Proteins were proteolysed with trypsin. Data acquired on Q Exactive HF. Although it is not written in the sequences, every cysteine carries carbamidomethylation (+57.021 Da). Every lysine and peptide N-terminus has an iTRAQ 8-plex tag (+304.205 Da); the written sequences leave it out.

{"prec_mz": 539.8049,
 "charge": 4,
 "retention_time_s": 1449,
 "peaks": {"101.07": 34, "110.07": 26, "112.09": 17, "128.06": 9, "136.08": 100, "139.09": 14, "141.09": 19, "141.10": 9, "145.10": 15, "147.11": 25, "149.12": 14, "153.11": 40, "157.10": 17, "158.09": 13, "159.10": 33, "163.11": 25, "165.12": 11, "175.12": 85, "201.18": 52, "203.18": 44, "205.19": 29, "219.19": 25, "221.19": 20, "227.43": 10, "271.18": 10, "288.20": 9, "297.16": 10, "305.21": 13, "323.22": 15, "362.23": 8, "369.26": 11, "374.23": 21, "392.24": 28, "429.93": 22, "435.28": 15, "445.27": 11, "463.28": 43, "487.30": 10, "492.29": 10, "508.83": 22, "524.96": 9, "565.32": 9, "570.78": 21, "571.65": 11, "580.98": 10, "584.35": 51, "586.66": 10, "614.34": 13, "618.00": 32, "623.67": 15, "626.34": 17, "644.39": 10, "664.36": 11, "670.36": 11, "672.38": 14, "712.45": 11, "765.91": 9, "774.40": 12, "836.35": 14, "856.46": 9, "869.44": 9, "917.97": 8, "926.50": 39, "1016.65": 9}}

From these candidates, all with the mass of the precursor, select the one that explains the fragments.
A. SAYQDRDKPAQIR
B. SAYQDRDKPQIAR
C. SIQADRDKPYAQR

Which one? A, SAYQDRDKPAQIR. Counting the matched b and y ions gives 17 for A, 14 for B and 2 for C.

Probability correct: 99%
Peak annotations:
101.07  Imm-Q
112.09  Imm-R-NH3
136.08  Imm-Y
158.09  y1-NH3
175.12  y1
271.18  y2-NH3
288.20  y2
297.16  internal PAQ
392.24  b1
429.93  y8+++
435.28  a2
445.27  b2-H2O
463.28  b2
487.30  y4
508.83  y6++
524.96  b8+++
565.32  y11+++
570.78  b7++
580.98  b10+++
584.35  y5
623.67  b11+++
626.34  b3
644.39  y8++
869.44  b5
926.50  b11-NH3++
1016.65  y6